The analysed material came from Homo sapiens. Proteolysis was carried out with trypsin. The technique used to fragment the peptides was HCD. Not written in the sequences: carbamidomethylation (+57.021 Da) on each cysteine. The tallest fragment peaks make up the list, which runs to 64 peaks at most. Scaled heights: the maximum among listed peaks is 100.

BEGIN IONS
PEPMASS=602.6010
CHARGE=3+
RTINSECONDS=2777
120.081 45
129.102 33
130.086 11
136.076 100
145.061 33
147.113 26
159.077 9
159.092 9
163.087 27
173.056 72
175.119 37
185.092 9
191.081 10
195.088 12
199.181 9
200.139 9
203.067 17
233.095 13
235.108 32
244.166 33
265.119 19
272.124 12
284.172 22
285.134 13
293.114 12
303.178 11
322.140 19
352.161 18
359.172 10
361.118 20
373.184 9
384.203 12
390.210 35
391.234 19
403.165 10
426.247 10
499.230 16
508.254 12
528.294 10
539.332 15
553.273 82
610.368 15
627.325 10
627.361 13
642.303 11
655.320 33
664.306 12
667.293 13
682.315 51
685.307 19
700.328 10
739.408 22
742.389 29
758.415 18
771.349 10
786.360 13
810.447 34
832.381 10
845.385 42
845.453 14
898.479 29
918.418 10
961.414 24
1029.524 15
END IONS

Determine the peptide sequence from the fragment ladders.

With m/z 602.6010 and charge 3+, the precursor has a neutral mass of 1804.781 Da.

Starting from water plus a proton (19.018), the y series reads from the C-terminus:
y1 175.119: +156.101 = R
y2 303.178: +128.059 = Q
y3 390.210: +87.032 = S
y4 553.273: +163.063 = Y
y5 682.315: +129.042 = E
y6 845.385: +163.070 = Y
What remains between the final y ion and the whole peptide (MH+)? 960.40 = a stretch of undetermined residues

Beginning at a proton (1.007), read the b ions from the N-terminus:
b1 191.081: +190.074 = F with the terminal +43.01
b ion 685.307: +494.226 = a stretch of undetermined residues
b ion 832.381: +147.074 = F
b ion 961.414: +129.033 = E

The steps fix (+43.01)-F{494.226}FEYEYSQR, where a mass stands for residues that they leave open.

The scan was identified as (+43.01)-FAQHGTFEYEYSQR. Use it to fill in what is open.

AQHGT weighs 494.224, for the gap of 494.226.
Peptide mass: 1804.781 Da (calculated).

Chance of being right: 0.99
Labelled peaks:
120.08  Imm-F
136.08  Imm-Y
163.09  a1
175.12  y1
191.08  b1
303.18  y2
373.18  y3-17
390.21  y3
553.27  y4
664.31  y5-18
667.29  b6-18
682.32  y5
685.31  b6
832.38  b7
845.39  y6
961.41  b8